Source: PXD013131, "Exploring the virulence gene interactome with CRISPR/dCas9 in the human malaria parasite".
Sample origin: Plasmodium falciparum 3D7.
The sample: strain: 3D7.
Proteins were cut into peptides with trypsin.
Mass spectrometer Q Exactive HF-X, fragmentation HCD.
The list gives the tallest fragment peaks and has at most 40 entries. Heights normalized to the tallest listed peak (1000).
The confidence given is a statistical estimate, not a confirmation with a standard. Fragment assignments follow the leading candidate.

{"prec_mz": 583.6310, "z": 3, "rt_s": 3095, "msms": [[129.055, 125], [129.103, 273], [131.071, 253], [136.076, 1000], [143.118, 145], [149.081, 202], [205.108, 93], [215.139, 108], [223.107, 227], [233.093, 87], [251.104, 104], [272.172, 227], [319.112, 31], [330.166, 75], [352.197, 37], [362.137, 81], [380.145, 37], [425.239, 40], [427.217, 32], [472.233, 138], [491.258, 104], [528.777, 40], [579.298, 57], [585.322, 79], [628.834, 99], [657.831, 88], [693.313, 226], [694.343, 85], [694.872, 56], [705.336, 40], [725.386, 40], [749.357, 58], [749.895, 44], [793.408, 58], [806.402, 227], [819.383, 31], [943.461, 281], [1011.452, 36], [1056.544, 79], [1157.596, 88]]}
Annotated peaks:
- 491.258: y4
- 693.313: y6 +SD
- 806.402: y7 +L
- 943.461: y8 +H
- 472.233: y8 2+
- 1056.544: y9 +I
- 528.777: y9 2+
- 1157.596: y10 +T
- 579.298: y10 2+
- 628.834: y11 2+ +V
- 749.895: y13 2+ +EI
- 793.408: y14 2+ +S
- 251.104: b2 +YS
- 380.145: b3 +E
- 233.093: b2-H2O
- 362.137: b3-H2O
- 223.107: a2
- 215.139: internal-TI
- 330.166: internal-SEI
- 352.197: internal-TIH
- 136.076: imm. Y
Assignment: YSEIVTIHLSDNTTR (prob. 99%)
Modified residues: none
Chemical formula: C75H121N21O27
Precursor error: -1.7 ppm
Intensity explained: 62%
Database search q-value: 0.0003
Protein: V-type proton ATPase subunit B (VAPB, Q25691)
Position in protein: 53-67
Order taken from the database: S10-D11, N12-R15